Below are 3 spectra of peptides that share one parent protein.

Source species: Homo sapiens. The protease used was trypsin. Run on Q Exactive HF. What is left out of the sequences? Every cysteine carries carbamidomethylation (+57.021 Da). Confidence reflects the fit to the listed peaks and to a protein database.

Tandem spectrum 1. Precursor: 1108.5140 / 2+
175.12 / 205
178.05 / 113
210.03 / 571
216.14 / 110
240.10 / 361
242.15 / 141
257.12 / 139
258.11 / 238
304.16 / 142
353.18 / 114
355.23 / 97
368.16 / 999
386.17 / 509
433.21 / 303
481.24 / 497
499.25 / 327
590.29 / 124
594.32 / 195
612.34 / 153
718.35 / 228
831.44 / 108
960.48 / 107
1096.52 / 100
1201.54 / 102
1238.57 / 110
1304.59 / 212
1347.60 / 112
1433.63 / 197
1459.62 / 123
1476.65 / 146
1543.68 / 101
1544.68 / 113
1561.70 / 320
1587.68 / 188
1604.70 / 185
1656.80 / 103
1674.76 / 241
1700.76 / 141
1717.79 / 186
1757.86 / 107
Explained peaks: 175.12 is y1 +R; 304.16 is y2 +E; 433.21 is y3 +E; 590.29 is y4 +R(+0.98); 718.35 is y5 +Q; 831.44 is y6 +L; 960.48 is y7 +E; 1347.60 is y10 +EEE; 1476.65 is y11 +E; 1604.70 is y12 +Q; 1717.79 is y13 +L; 258.11 is b2 +EQ; 386.17 is b3 +Q; 499.25 is b4 +L; 612.34 is b5 +L; 1201.54 is y9-NH3; 1459.62 is y11-NH3; 1587.68 is y12-NH3; 1700.76 is y13-NH3; 240.10 is b2-H2O; 368.16 is b3-H2O; 481.24 is b4-H2O; 594.32 is b5-H2O; 1238.57 is b10-H2O; 242.15 is internal QL; 257.12 is internal QQ; 355.23 is internal QLL
Peptide: EQQLLQEEEEELQR(+0.98)EER (prob. 90%)

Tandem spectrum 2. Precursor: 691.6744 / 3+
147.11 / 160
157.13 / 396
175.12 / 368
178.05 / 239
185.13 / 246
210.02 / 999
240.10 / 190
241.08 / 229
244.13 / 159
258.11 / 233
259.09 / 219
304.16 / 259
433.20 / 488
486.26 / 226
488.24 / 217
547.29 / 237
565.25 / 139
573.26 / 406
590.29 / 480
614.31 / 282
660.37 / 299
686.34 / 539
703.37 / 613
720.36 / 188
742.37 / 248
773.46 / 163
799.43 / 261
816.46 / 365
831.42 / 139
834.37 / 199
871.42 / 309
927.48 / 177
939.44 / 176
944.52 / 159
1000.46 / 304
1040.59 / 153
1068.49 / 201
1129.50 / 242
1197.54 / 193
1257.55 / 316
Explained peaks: 175.12 is y1 +R; 304.16 is y2 +E; 433.20 is y3 +E; 590.29 is y4 +R(+0.98); 703.37 is y5 +L; 816.46 is y6 +L; 944.52 is y7 +Q; 244.13 is b2 +KD; 486.26 is b4 +EL; 614.31 is b5 +Q; 742.37 is b6 +Q; 871.42 is b7 +E; 1000.46 is b8 +E; 1129.50 is b9 +E; 565.25 is b9^2+; 1257.55 is b10 +Q; 573.26 is y4-NH3; 686.34 is y5-NH3; 799.43 is y6-NH3; 927.48 is y7-NH3; 240.10 is internal QE-H2O; 241.08 is internal EE-H2O; 258.11 is internal QE; 259.09 is internal EE
Peptide: KDELQQEEEQLLR(+0.98)EER (prob. 90%)

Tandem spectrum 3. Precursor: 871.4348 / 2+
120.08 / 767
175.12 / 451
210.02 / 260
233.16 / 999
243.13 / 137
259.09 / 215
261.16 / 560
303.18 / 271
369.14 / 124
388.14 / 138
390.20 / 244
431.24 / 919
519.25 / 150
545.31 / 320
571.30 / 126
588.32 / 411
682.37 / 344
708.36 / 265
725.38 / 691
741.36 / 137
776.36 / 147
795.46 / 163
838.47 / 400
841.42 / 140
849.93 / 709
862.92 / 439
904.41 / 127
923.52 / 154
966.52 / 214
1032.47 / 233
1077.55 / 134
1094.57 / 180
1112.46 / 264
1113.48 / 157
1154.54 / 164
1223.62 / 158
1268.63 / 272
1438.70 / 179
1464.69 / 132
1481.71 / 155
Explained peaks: 175.12 is y1 +R; 303.18 is y2 +Q; 431.24 is y3 +Q; 588.32 is y4 +R(+0.98); 725.38 is y5 +H; 838.47 is y6 +L; 966.52 is y7 +Q; 1094.57 is y8 +Q; 1223.62 is y9 +E; 1481.71 is y11 +EE; 741.36 is y11^2+; 261.16 is b2 +FL; 390.20 is b3 +E; 519.25 is b4 +E; 904.41 is b7 +EQQ; 1154.54 is b9 +LH; 571.30 is y4-NH3; 708.36 is y5-NH3; 1077.55 is y8-NH3; 1464.69 is y11-NH3; 233.16 is a2; 862.92 is prec-NH3^2+; 243.13 is internal LE; 259.09 is internal EE; 388.14 is internal EEE; 120.08 is F immonium
Peptide: FLEEEQQLHR(+0.98)QQR (prob. 90%)

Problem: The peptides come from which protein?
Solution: Trichohyalin (TCHH, Q07283).